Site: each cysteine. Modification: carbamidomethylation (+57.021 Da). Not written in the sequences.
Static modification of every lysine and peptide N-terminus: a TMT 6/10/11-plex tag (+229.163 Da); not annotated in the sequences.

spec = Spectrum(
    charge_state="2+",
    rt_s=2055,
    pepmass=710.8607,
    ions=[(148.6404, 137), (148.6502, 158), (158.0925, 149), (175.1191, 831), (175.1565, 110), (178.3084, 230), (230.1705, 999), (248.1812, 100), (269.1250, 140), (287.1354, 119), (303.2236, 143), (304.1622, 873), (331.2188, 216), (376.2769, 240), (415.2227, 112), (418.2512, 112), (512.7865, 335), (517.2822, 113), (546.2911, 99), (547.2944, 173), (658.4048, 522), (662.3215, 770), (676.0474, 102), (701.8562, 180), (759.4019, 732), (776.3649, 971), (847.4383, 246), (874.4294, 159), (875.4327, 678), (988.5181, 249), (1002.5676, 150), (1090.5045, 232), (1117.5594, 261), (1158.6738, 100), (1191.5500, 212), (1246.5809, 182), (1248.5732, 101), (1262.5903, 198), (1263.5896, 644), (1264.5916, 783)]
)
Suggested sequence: TSEDNVLEER - 99%
Molecular formula: C55[13C]4H98N15[15N]O24 | Theoretical neutral mass: 1419.7044 Da | Intensity explained: 64% | Bond coverage: 9 of 9
Fragment annotation:
| m/z | ion |
|---|---|
| 158.0925 | y_1-NH3 |
| 175.1191 | y_1 |
| 230.1705 | tag ion |
| 287.1354 | y_2-NH3 |
| 303.2236 | a_1 |
| 304.1622 | y_2 |
| 331.2188 | b_1 |
| 418.2512 | b_2 |
| 546.2911 | y_4 |
| 547.2944 | b_3 |
| 662.3215 | b_4 |
| 701.8562 | precursor-H2O^2 |
| 759.4019 | y_6 |
| 776.3649 | b_5 |
| 847.4383 | a_6 |
| 874.4294 | y_7 |
| 875.4327 | b_6 |
| 988.5181 | b_7 |
| 1090.5045 | y_9 |
| 1117.5594 | b_8 |

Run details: The sample derives from Arabidopsis thaliana. Enzyme: trypsin. Instrument: Orbitrap Fusion Lumos (fragmentation by HCD).